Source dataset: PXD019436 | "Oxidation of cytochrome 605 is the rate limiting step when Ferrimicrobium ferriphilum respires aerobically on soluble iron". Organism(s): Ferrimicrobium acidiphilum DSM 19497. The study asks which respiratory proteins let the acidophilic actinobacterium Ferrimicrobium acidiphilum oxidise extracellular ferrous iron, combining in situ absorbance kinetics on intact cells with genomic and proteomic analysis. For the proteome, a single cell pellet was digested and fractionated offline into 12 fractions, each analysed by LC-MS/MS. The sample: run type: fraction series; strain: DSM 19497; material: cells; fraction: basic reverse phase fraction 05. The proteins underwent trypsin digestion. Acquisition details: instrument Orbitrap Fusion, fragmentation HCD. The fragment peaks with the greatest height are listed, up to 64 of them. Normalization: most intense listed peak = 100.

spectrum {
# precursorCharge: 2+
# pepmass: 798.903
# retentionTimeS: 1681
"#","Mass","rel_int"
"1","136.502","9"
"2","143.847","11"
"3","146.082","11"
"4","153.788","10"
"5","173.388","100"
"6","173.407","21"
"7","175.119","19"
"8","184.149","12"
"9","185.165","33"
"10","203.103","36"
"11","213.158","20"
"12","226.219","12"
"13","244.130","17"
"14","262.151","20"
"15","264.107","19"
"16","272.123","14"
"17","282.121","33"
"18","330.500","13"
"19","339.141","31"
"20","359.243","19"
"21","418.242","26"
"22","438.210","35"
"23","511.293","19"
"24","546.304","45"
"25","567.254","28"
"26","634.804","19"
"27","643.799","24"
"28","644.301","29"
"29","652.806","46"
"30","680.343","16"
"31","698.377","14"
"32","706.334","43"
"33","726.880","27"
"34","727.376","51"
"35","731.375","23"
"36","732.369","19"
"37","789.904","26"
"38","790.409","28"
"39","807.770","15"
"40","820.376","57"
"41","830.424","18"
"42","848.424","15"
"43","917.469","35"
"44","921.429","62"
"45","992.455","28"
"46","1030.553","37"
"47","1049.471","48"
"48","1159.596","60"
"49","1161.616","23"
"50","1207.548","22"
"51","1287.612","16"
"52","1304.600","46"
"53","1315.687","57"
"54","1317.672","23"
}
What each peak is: 175.119 -> y1 +R; 359.243 -> y3 +LA; 731.375 -> y7; 917.469 -> y9 +SV; 1030.553 -> y10 +L; 1159.596 -> y11 +E; 1315.687 -> y13 +GV; 726.880 -> y14^2 +H; 282.121 -> b3 +SGH; 339.141 -> b4 +G; 438.210 -> b5 +V; 567.254 -> b6 +E; 680.343 -> b7 +L; 264.107 -> b3-H2O; 848.424 -> b9-H2O; 789.904 -> parent-H2O^2; 790.409 -> parent-H2O^2+i
Match: SGHGVELSVAGEDLAR
Confidence: 99%
Modifications: none
Molecular formula: C66H109N21O25
Theoretical neutral mass: 1595.7903 Da
Intensity explained: 33%
Bonds covered: 9 of 15
From protein: HTH-type transcriptional activator CmpR (cmpR1, A0A0D8FX75)
Position in protein: 59-74
Precursor neutral mass: 1595.791 Da